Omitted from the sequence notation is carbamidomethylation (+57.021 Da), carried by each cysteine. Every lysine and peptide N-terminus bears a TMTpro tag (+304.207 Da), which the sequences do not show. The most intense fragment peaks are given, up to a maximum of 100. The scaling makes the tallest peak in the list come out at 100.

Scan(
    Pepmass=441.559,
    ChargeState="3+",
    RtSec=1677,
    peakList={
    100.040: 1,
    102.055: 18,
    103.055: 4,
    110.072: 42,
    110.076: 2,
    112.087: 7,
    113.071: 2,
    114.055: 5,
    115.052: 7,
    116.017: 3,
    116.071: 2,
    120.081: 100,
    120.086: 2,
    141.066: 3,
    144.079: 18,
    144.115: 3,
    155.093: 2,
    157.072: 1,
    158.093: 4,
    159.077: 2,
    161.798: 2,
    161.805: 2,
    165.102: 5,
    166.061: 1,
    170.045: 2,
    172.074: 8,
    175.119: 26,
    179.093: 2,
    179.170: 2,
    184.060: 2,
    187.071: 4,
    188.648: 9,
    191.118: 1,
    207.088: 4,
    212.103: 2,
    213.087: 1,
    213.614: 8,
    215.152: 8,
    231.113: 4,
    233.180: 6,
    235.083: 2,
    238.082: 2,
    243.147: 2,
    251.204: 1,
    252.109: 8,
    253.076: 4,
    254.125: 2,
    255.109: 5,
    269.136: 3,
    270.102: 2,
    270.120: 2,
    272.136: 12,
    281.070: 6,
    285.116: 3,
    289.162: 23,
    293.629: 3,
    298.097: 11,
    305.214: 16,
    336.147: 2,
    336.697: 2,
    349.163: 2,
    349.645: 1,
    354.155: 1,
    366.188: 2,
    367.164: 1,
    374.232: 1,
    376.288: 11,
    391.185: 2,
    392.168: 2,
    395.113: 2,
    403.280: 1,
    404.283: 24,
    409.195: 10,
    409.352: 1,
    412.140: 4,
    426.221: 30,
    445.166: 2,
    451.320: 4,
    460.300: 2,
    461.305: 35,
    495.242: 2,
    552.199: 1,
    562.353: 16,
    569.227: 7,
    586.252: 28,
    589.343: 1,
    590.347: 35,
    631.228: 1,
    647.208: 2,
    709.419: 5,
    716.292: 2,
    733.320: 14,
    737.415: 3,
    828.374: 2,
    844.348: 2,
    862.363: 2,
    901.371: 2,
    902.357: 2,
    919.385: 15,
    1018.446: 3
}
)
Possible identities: {"VGEFCHNR": "very strong, 99%"}
Elemental formula: C50[13C]7H88N16[15N]2O16S
Bond coverage: 7 of 7
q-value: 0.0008
Protein: Ubiquitin-like modifier-activating enzyme 1 (UBA1, P22314)
Protein positions: 175-182
Neutral mass: 1321.655 Da
Residues the ladder does not order: none
Fragment matches: 102.055: imm(E); 110.072: imm(H); 112.087: imm(R-NH3); 120.081: imm(F); 158.093: y1-NH3; 159.077: internal GE-CO; 175.119: y1; 187.071: internal GE; 213.614: y3++; 252.109: internal HN; 270.102: internal CH-CO; 272.136: y2-NH3; 285.116: y4-NH3++; 289.162: y2; 293.629: y4++; 298.097: internal CH; 305.214: whole tag; 367.164: y5++; 376.288: a1; 404.283: b1; 409.195: y3-NH3; 412.140: internal CHN; 426.221: y3; 445.166: internal FCH; 461.305: b2; 562.353: a3; 569.227: y4-NH3; 586.252: y4; 590.347: b3; 709.419: a4; 716.292: y5-NH3; 733.320: y5; 737.415: b4; 844.348: y6-H2O; 862.363: y6; 901.371: y7-H2O; 902.357: y7-NH3; 919.385: y7

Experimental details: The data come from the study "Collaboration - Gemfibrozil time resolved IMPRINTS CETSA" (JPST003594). The sample was taken from Homo sapiens. Conditions of this sample: strain: PC3; fraction: 7. The digesting enzyme was trypsin. For these measurements the instrument was Q Exactive and fragmentation was done by HCD.